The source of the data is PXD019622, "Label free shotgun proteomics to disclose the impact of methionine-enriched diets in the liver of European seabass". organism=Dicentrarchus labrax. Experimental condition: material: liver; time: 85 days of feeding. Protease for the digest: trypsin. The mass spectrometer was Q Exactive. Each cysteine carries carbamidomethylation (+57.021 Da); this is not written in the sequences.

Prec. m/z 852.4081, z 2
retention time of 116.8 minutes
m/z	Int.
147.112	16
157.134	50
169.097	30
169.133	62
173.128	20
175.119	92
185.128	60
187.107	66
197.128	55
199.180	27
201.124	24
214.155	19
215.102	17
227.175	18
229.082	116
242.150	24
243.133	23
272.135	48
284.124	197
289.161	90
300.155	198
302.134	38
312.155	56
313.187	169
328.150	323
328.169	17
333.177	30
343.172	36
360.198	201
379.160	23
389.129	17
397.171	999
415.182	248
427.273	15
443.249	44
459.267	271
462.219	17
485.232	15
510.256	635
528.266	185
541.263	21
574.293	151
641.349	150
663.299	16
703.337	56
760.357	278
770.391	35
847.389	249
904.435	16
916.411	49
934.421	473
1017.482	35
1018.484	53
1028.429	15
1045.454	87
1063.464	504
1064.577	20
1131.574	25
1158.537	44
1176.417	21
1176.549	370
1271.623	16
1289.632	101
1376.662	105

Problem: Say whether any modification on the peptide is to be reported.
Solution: Yes, it is modified: acetylation on the N-terminus.

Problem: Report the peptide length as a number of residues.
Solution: Peptide length = 16 residues.

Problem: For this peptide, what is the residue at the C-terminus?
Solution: Residue: arginine (R).

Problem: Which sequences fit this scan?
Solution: (ac)-ADVSLLESSGEDVANR
Estimated probability: 0.99

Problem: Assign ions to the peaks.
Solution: 169.097 = VS-H2O internal, 173.128 = SL-CO internal, 175.119 = y1, 187.107 = VS internal, 199.180 = LL-CO internal, 201.124 = SL internal, 215.102 = DV internal, 227.175 = LL internal, 229.082 = b2, 243.133 = LE internal, 272.135 = y2-NH3, 284.124 = DVS-H2O internal, 289.161 = y2, 300.155 = a3, 302.134 = DVS internal, 328.150 = b3, 343.172 = y3-NH3, 360.198 = y3, 389.129 = SGED internal, 397.171 = b4-H2O, 415.182 = b4, 443.249 = SLLE internal, 459.267 = y4, 510.256 = b5-H2O, 528.266 = b5, 574.293 = y5, 641.349 = b6, 703.337 = y6, 760.357 = y7, 770.391 = b7, 847.389 = y8, 916.411 = y9-H2O, 934.421 = y9, 1045.454 = y10-H2O, 1063.464 = y10, 1158.537 = y11-H2O, 1176.549 = y11, 1271.623 = y12-H2O, 1289.632 = y12, 1376.662 = y13

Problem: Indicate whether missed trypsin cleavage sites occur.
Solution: None.

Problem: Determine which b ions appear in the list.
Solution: b2, b3, b4, b5, b6 and b7.

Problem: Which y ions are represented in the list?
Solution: y1, y2, y3, y4, y5, y6, y7, y8, y9, y10, y11, y12 and y13.

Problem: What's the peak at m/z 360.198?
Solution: The identity of the m/z 360.198 peak is y3: the last 3 residues (ANR), charge 1+.